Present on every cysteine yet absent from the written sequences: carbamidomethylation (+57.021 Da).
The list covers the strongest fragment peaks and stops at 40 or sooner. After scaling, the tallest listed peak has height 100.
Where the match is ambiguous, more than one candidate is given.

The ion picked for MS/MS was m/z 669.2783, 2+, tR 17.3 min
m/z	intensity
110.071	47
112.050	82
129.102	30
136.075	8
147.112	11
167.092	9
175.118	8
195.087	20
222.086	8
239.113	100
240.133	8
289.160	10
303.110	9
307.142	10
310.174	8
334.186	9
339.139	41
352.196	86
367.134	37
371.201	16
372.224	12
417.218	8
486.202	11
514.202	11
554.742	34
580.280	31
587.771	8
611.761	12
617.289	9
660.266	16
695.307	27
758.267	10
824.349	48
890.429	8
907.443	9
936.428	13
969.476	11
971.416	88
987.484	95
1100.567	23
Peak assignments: immonium H at 110.071, immonium Y at 136.075, y1 at 175.118, y3 at 289.160, a4 at 339.139, b4 at 367.134, y4 at 417.218, b5 at 514.202, y9++ at 554.742, y5 at 580.280, y11++ at 611.761, precursor-H2O++ at 660.266, y6 at 695.307, b7 at 758.267, y7 at 824.349, y8 at 971.416
Leading candidate: DGGHFEDYQGGR (0.99)
Modified residues: none | Molecular formula: C56H76N18O21 | Theoretical neutral mass: 1336.5432 Da | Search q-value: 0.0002 | Neutral mass: 1336.542 Da | Specificity: one end was not made by the enzyme | Stretches of unproven order: none

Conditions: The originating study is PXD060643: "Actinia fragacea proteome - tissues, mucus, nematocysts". Sample from Actinia fragacea. Sample details: extract: SDT buffer protein extract, trypsin digest. The digesting enzyme was trypsin. Instrument: Q Exactive HF.